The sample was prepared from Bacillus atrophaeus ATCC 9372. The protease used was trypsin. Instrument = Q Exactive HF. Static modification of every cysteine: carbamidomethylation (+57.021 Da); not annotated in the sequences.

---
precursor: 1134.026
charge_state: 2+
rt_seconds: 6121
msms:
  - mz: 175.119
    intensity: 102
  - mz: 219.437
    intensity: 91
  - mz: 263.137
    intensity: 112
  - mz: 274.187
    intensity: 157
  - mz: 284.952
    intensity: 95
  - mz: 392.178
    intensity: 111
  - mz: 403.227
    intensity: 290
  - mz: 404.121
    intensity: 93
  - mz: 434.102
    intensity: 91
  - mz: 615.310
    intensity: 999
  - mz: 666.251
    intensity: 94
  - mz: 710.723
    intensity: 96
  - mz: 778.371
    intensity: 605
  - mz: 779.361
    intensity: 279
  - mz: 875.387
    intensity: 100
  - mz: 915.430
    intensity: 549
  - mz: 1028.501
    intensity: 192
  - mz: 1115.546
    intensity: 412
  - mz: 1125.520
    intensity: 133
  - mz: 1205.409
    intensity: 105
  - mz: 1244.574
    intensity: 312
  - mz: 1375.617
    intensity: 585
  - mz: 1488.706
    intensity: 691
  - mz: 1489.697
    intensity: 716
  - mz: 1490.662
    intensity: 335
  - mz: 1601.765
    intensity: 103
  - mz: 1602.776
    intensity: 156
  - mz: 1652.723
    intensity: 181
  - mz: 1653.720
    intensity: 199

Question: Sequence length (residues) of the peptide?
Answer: The peptide has 18 residues.

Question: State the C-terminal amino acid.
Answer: R = arginine.

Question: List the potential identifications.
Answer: VYENCILMESIHYPDEVR (0.99)

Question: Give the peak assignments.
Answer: 615.310 y5 | 1489.697 b12 | 1488.706 y12 | 778.371 y6 | 1375.617 y11 | 915.430 y7 | 1115.546 y9 | 1244.574 y10 | 403.227 y3 | 1653.720 b13 iso1 | 1028.501 y8 | 1652.723 b13 | 274.187 y2 | 1602.776 y13 iso1 | 1125.520 precursor-NH3 2+ | 263.137 b2 | 392.178 b3 | 1601.765 y13 | 175.119 y1 | 875.387 b14 2+ | 666.251 b5 | 404.121 internal ENC

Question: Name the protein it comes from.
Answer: Non-homologous end joining protein Ku (ku, A0ABN3Z7J4), residues 154 to 171.

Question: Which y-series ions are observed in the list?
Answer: y1, y2, y3, y5, y6, y7, y8, y9, y10, y11, y12 and y13.